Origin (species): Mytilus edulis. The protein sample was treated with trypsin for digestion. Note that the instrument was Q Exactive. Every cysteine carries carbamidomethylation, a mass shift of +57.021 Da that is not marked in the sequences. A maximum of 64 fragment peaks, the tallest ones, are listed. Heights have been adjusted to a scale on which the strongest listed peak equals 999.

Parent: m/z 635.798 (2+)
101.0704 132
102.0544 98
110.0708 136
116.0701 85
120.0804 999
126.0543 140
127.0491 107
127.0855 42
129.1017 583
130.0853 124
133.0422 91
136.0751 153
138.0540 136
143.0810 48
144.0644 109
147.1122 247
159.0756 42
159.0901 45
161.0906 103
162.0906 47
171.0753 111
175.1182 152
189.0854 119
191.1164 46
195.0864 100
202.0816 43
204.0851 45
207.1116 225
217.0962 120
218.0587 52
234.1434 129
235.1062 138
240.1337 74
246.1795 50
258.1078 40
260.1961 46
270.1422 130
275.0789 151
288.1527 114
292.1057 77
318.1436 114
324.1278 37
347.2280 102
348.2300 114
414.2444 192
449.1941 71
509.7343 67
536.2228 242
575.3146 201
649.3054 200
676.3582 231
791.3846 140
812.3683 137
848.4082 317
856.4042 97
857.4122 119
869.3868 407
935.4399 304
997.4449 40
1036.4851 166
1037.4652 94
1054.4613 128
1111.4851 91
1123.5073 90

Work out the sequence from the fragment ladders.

Precursor m/z 635.798 at 2+ works out to 1269.581 Da neutral mass.

y series, read from the C-terminus, starting from water plus a proton (19.018):
y1 147.1122: +128.0944 = K
y2 260.1961: +113.0839 = L/I
y ion 575.3146: +315.1185 = possibly E + W
y ion 676.3582: +101.0436 = T
y ion 791.3846: +115.0264 = D
y ion 848.4082: +57.0236 = G
y ion 935.4399: +87.0317 = S
y ion 1036.4851: +101.0452 = T
y ion 1123.5073: +87.0222 = S
Subtracting the last y ion from MH+: 147.08 = F

Together the steps give FSTSGDT<gap 315.1185>LK, with each open stretch written as its mass. Read L as L or I.

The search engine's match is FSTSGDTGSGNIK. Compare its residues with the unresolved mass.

Gap 315.1185 -> GSGN (315.118)
The peptide's calculated mass is 1269.584 Da.

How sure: 0.99
Peak annotations: {"imm F": 120.0804, "y1-H2O": 129.1017, "y1-NH3": 130.0853, "y1": 147.1122, "GSG internal": 202.0816, "a2": 207.1116, "b2-H2O": 217.0962, "b2": 235.1062, "y2": 260.1961, "b3-H2O": 318.1436, "y6": 575.3146, "y7": 676.3582, "y8": 791.3846, "y9": 848.4082, "y10": 935.4399, "y11": 1036.4851, "y12": 1123.5073}
Apparently also in the isolation window: CGGQGYLSCNR (2+, m/z 636.27): y1 175.1182, b2 218.0587, b3 275.0789, y3 449.1941, y4 536.2228, y5 649.3054, y6 812.3683, y7 869.3868, y8 997.4449, y9 1054.4613, y10 1111.4851